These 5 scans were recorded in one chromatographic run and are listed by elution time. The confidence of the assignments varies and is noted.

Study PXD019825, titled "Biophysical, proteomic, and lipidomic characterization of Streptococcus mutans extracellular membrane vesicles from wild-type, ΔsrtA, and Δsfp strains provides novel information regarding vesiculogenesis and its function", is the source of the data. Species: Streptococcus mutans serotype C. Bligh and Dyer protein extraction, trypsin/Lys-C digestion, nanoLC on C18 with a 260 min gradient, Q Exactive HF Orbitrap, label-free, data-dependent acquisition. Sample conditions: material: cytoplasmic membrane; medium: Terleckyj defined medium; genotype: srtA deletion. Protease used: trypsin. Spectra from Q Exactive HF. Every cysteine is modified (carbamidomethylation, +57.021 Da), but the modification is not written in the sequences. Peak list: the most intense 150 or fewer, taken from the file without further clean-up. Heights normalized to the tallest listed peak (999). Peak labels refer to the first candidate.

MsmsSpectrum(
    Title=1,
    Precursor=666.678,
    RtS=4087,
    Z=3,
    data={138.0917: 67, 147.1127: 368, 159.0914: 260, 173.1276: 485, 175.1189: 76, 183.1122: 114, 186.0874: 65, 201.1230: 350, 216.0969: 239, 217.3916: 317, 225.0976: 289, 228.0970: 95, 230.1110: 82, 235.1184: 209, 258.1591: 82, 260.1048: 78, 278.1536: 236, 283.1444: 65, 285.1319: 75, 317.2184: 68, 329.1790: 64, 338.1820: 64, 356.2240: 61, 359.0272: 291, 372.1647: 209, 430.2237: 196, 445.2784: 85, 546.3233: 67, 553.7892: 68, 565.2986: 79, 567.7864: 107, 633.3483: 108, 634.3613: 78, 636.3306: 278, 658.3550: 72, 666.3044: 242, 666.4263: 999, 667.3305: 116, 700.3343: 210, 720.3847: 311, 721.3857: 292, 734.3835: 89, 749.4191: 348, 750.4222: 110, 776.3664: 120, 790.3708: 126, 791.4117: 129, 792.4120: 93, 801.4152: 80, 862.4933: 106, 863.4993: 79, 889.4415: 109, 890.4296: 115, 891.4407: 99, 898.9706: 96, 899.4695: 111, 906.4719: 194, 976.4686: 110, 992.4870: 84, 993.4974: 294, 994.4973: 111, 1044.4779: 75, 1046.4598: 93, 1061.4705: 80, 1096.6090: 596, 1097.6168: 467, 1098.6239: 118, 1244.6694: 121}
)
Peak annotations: no assignments
Peptide: no peptide assigned
Some peaks fit a peptide that may have been co-isolated: TAQQFDVVISNASSTQGIK (3+, m/z 665.34): y1 at 147.1127; y3 at 317.2184; y4 at 445.2784; y5 at 546.3233; y7 at 720.3847; b7 at 790.3708; b8 at 889.4415

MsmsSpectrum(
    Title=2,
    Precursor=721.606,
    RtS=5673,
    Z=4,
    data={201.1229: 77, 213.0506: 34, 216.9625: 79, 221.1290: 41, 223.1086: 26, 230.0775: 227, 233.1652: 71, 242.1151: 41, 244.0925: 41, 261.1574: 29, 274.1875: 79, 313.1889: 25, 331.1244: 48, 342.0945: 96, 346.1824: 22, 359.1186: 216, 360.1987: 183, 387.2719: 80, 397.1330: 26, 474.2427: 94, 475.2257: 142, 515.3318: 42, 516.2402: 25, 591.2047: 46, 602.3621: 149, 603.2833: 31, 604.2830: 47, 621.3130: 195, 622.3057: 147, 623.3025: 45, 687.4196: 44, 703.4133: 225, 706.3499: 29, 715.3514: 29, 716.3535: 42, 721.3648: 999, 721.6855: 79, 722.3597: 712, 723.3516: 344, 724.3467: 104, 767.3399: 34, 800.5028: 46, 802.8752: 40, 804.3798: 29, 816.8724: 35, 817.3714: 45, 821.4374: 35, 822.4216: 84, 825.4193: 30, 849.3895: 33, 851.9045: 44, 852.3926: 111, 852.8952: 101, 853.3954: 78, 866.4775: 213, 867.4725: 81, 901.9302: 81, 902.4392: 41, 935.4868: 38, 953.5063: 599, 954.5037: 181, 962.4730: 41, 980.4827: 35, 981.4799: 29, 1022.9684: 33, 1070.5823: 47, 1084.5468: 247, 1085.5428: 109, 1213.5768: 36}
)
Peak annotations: no assignments
Peptide: no peptide assigned
Some peaks fit a peptide that may have been co-isolated: NSKGEWFLFDHNGVAVTGTVTFNGQR (4+, m/z 721.10): y3 at 360.1987; y4 at 474.2427; b5 at 516.2402; y5 at 621.3130; y6 at 722.3597; b7 at 849.3895; b8 at 962.4730

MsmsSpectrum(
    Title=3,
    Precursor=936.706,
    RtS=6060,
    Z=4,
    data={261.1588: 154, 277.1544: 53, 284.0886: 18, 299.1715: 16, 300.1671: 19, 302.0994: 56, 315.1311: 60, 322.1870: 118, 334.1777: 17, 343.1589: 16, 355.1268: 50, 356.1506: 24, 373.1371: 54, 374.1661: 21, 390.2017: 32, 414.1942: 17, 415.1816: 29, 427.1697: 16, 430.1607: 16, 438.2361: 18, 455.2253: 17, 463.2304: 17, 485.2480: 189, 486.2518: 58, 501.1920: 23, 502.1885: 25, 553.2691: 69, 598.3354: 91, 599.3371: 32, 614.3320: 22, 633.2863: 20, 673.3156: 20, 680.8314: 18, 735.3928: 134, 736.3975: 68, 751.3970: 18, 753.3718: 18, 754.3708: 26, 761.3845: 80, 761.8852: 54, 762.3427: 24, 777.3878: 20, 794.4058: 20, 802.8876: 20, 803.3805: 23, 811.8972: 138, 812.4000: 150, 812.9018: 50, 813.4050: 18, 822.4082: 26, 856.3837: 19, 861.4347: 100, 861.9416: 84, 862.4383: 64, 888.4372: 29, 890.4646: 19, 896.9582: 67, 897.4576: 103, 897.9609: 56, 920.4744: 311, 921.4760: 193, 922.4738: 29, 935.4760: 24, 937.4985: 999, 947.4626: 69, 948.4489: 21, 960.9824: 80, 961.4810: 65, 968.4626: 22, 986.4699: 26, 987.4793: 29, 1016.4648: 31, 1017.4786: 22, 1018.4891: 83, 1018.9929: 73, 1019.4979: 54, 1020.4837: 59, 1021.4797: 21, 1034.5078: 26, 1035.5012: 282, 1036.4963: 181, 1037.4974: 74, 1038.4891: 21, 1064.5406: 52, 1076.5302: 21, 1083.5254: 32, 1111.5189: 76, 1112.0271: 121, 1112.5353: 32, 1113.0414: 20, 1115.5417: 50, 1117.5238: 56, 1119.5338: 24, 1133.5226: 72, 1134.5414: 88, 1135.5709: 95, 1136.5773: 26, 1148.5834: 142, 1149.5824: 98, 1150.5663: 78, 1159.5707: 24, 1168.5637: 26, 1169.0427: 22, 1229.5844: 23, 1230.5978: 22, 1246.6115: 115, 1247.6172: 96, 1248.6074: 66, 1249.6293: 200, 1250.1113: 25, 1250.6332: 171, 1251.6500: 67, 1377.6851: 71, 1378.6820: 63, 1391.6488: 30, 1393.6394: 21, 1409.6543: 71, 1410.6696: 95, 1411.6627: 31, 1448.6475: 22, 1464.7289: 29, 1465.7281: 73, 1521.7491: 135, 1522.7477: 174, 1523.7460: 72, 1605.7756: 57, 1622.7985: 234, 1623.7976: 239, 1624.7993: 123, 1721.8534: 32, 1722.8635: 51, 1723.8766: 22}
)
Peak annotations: no assignments
Peptide: unassigned

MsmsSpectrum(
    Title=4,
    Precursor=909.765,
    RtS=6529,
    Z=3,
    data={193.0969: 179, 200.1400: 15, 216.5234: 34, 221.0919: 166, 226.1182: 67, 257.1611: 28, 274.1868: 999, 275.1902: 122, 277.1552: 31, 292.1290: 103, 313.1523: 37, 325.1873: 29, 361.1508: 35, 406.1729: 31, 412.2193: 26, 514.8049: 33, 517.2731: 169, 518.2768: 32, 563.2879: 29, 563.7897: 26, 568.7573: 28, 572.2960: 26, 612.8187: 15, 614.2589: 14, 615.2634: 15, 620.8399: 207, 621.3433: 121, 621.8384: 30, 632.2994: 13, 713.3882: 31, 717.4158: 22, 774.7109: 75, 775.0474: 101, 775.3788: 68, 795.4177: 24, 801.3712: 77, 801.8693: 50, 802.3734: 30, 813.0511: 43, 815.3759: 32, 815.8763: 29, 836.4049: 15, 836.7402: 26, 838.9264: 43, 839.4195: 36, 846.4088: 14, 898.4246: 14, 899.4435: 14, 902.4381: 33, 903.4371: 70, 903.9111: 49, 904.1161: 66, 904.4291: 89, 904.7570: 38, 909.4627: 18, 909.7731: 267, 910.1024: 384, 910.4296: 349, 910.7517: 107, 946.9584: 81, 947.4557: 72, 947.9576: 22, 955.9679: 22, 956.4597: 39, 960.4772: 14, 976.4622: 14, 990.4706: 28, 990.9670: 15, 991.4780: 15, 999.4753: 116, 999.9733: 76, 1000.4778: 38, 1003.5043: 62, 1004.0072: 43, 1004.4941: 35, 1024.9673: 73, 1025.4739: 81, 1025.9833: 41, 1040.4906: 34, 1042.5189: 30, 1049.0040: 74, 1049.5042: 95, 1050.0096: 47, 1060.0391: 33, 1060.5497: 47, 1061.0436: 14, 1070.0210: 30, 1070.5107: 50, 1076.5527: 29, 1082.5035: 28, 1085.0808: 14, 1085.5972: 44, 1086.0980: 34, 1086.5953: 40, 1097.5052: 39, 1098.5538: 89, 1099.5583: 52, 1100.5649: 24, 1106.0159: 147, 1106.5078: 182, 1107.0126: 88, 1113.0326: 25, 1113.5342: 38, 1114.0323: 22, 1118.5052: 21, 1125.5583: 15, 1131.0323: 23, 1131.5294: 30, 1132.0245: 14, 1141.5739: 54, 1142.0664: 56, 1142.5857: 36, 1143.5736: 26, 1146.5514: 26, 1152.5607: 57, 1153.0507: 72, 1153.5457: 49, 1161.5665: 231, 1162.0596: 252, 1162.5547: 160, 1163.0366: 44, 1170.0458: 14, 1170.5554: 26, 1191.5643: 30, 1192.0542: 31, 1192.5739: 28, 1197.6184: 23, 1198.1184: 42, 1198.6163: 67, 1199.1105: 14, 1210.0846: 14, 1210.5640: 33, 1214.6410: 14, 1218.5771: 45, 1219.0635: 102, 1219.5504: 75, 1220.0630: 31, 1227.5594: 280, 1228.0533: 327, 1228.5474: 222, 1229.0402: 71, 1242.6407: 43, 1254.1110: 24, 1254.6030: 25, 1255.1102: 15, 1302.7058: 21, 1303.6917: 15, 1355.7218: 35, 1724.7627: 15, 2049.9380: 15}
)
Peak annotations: no assignments
Peptide: not identified

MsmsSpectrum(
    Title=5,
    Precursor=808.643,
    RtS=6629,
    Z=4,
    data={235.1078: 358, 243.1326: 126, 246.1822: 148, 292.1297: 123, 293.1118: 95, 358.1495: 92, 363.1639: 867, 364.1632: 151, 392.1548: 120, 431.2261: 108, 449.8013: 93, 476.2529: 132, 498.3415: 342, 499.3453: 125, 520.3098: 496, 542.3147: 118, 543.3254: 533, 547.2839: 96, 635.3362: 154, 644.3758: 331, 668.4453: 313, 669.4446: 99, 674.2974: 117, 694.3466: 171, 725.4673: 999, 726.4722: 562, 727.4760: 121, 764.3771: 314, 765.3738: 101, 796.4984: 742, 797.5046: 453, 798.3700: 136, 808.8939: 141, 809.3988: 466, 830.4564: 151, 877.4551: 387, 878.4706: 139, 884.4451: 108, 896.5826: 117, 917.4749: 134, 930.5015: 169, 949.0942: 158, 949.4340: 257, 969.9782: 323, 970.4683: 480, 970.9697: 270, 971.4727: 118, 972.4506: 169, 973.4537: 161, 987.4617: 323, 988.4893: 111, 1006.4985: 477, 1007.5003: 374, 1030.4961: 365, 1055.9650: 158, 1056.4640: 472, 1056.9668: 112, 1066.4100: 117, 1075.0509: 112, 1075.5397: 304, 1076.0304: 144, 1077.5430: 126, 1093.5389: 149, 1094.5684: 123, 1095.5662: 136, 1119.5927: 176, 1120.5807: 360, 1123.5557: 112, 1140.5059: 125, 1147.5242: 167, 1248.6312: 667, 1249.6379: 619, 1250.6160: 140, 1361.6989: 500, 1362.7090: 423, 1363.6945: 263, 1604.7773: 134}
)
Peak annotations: no assignments
Peptide: unknown